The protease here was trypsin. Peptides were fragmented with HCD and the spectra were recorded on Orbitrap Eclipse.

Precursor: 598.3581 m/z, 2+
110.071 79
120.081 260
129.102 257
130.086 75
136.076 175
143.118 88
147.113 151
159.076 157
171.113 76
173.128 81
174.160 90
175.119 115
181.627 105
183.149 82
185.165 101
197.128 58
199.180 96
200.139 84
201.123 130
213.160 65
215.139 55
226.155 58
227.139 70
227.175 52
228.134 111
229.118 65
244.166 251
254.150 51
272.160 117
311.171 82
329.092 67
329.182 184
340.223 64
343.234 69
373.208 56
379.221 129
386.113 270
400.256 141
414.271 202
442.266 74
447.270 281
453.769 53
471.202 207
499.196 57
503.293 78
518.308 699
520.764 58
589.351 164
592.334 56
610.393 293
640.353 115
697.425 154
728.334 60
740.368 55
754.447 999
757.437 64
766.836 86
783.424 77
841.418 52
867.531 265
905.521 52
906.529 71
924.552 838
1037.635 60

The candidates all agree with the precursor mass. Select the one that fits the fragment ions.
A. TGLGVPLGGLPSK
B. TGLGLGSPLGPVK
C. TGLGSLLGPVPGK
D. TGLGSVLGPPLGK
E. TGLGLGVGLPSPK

Selected: B, TGLGLGSPLGPVK.

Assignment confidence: 95%
Peaks accounted for: 129.102 y1-H2O; 130.086 y1-NH3; 143.118 int. GL-CO; 147.113 y1; 159.076 b2; 171.113 int. GL; 197.128 int. PV; 228.134 int. GLG; 244.166 a3; 254.150 b3-H2O; 272.160 b3; 311.171 b4-H2O; 329.182 b4; 343.234 y3; 400.256 y4; 414.271 a5; 442.266 b5; 453.769 y10-H2O^2+; 589.351 p-H2O^2+; 610.393 y6; 697.425 y7; 754.447 y8; 867.531 y9; 924.552 y10; 1037.635 y11